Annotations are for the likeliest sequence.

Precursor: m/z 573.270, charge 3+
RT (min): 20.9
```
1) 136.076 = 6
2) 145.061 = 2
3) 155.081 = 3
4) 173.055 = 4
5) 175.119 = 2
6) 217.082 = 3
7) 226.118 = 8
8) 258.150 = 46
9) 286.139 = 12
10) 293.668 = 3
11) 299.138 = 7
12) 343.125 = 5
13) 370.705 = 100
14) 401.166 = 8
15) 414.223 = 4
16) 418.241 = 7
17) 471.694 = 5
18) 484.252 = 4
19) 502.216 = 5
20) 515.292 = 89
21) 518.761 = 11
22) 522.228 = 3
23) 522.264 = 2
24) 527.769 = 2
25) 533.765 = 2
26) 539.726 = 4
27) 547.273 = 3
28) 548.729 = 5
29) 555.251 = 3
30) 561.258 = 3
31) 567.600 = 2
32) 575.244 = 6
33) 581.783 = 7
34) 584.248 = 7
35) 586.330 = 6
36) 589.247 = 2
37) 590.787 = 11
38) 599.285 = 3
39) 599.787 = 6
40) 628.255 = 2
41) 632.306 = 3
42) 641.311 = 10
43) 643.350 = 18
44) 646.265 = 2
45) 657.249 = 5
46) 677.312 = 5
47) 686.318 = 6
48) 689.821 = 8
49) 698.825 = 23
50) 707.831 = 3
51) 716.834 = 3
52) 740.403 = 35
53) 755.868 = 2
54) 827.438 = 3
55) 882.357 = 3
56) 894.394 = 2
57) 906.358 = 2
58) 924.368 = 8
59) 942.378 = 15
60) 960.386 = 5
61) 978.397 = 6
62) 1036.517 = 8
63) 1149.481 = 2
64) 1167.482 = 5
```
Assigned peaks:
175.119 y1 +R
418.241 y4 +TAA
515.292 y5 +P
258.150 y5++
586.330 y6 +A
293.668 y6++
643.350 y7 +G
740.403 y8 +P
370.705 y8++
827.438 y9 +S
414.223 y9++
716.834 y16++
173.055 b2 +DG
286.139 b3 +L
401.166 b4 +D
502.216 b5 +T
589.247 b6 +S
646.265 b7 +G
978.397 b11
484.252 y11-H2O++
527.769 y12-H2O++
599.787 y14-H2O++
707.831 y16-H2O++
628.255 b7-H2O
960.386 b11-H2O
145.061 a2
567.600 precursor-NH3+++
155.081 int. PG
217.082 int. DT
226.118 int. PGA
Putative peptide: DGLDTSGSTGSPGAPTAAR
Conf.: near certain
Elemental formula: C68H112N22O30; Calculated mass: 1716.7915 Da; Neutral mass: 1716.788 Da; Order not fixed by the main ion series: D1-G2, S8-G10, T16-A18

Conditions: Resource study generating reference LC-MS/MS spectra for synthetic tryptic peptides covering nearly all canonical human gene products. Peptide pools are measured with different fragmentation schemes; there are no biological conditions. The sample: run type: standard. Note that fragmentation was by HCD. No biological sample was used; the peptides were synthesised.